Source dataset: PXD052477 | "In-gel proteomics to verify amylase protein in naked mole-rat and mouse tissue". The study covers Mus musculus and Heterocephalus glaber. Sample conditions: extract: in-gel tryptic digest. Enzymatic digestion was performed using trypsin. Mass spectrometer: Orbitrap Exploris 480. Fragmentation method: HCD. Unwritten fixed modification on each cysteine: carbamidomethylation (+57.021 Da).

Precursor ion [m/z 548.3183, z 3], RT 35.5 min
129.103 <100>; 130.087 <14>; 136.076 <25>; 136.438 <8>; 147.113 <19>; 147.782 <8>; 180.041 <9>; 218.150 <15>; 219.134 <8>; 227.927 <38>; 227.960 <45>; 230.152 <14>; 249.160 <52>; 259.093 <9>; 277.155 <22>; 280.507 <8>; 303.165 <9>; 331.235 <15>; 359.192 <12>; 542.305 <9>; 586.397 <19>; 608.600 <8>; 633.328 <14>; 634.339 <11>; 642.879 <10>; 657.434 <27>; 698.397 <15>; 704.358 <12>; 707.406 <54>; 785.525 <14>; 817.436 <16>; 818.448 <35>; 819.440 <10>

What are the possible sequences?
TKEEVEAAKAAALLAK
Match probability: 0.99

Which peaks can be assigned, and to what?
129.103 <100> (y1-H2O); 130.087 <14> (y1-NH3); 136.076 <25> (?); 136.438 <8> (?); 147.113 <19> (y1); 147.782 <8> (?); 180.041 <9> (?); 218.150 <15> (y2); 219.134 <8> (?); 227.927 <38> (?); 227.960 <45> (?); 230.152 <14> (b2); 249.160 <52> (?); 259.093 <9> (?); 277.155 <22> (?); 280.507 <8> (?); 303.165 <9> (?); 331.235 <15> (y3); 359.192 <12> (b3); 542.305 <9> (precursor-H2O(3+)); 586.397 <19> (y6); 608.600 <8> (?); 633.328 <14> (?); 634.339 <11> (?); 642.879 <10> (y13(2+)); 657.434 <27> (y7); 698.397 <15> (y14-H2O(2+)); 704.358 <12> (?); 707.406 <54> (y14(2+)); 785.525 <14> (y8); 817.436 <16> (?); 818.448 <35> (?); 819.440 <10> (?)

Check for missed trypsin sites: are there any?
The enzyme failed to cut after K2 and K9, giving a count of 2.